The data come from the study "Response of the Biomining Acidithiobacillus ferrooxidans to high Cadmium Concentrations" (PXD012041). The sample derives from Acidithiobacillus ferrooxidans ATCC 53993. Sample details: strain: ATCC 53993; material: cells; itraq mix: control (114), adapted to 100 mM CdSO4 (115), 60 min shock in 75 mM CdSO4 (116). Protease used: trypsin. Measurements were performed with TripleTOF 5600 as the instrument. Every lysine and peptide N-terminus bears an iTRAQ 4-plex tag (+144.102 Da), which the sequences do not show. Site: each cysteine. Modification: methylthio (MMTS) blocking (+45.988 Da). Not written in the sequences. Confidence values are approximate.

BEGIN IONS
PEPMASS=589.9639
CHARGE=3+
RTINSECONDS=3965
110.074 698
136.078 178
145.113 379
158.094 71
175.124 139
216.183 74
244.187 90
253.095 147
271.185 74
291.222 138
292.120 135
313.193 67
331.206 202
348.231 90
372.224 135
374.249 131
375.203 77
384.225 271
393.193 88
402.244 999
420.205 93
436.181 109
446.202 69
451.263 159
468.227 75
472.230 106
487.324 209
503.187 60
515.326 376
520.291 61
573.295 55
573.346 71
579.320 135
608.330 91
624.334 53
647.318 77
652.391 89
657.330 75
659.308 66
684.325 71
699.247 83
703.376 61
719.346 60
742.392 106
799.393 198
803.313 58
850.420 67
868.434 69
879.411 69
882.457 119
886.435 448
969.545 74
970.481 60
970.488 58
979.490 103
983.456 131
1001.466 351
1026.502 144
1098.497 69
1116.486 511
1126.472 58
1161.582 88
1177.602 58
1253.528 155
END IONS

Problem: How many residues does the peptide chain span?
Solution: Length: 14 residues.

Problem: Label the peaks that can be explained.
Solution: {"imm. H": 110.074, "imm. Y": 136.078, "y1-NH3": 158.094, "a1": 216.183, "b2-H2O": 313.193, "b2": 331.206, "a3": 374.249, "b6-H2O++": 375.203, "b3": 402.244, "SGYQ internal": 436.181, "y3": 451.263, "b4": 515.326, "y4": 579.320, "b5": 652.391, "b11++": 659.308, "y12++": 719.346, "y5": 742.392, "y6": 799.393, "y7-H2O": 868.434, "b7": 882.457, "y7": 886.435, "y8-H2O": 983.456, "y8": 1001.466, "b9": 1026.502, "y9-H2O": 1098.497, "y9": 1116.486, "y10": 1253.528}

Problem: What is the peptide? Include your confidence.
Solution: VSAIHDDSGYQYLR, probability 0.99

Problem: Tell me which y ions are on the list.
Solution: y3, y4, y5, y6, y7, y8, y9, y10 and y12.

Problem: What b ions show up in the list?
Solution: b2, b3, b4, b5, b7, b9 and b11.

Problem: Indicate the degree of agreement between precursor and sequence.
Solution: m/z calculated: 589.9643. Resulting error: -0.6 ppm.

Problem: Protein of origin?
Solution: SpoVR family protein (DN052_10850, A0A2W1KNQ6), residues 404 to 417.